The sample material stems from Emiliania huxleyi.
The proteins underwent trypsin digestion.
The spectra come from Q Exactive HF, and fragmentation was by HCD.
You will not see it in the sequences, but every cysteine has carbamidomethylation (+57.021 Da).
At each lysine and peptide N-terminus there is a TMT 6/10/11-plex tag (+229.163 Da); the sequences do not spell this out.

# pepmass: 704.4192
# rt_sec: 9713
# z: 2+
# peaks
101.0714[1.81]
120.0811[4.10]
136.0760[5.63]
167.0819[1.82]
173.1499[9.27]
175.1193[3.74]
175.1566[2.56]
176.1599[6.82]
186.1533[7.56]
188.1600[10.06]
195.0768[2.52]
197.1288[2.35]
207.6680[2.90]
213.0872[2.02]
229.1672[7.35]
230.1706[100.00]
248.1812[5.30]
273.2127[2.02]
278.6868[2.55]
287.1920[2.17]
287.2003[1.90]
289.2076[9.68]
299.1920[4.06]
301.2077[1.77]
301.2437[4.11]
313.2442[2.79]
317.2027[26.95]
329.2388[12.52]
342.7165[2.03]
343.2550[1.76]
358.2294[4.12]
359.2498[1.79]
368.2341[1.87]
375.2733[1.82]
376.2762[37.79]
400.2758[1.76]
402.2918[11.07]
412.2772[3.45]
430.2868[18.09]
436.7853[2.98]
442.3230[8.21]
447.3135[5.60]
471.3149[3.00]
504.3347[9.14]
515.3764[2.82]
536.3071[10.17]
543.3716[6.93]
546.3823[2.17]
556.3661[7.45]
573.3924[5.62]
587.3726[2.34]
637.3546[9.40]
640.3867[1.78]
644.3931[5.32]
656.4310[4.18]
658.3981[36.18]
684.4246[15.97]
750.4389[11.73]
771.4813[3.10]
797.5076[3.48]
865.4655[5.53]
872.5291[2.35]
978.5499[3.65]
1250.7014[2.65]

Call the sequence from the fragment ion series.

Given a precursor m/z of 704.4192 and a charge of 2+, the neutral mass equals 1406.824 Da.

y ions in order from the C-terminus, measured from water plus a proton (19.018):
y1 376.2762: +357.2584 = K(+229.16)
y2 536.3071: +160.0309 = C(+57.02)
y3 637.3546: +101.0475 = T
y4 750.4389: +113.0843 = L/I
y5 865.4655: +115.0266 = D
y6 978.5499: +113.0844 = L/I
MH+ exceeds the last y ion by 429.28, corresponding to a gap that may be L/I + S, or T + V, after taking off the terminal +229.16 (this step gives no order)

b-ion ladder, read starting at the N-terminus, from a single proton (1.007):
b1 317.2027: +316.1954 = S with the terminal +229.16
b2 430.2868: +113.0841 = L/I
b3 543.3716: +113.0848 = L/I
b4 658.3981: +115.0265 = D
b5 771.4813: +113.0832 = L/I
b6 872.5291: +101.0478 = T
MH+ - H2O - last b ion: 517.29 = a gap that may be C(+57.02) + K(+229.16) (this step gives no order)

Matched to SLLDLTCK, 1406.821 Da calc. The steps do not tell L from I, so the letters chosen there are not shown by the ladders.

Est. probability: 0.99
Explained peaks: 230.1706 -> cleaved tag, 289.2076 -> a1, 317.2027 -> b1, 359.2498 -> y1-NH3, 376.2762 -> y1, 402.2918 -> a2, 412.2772 -> b2-H2O, 430.2868 -> b2, 515.3764 -> a3, 536.3071 -> y2, 543.3716 -> b3, 637.3546 -> y3, 640.3867 -> b4-H2O, 658.3981 -> b4, 750.4389 -> y4, 771.4813 -> b5, 865.4655 -> y5, 872.5291 -> b6, 978.5499 -> y6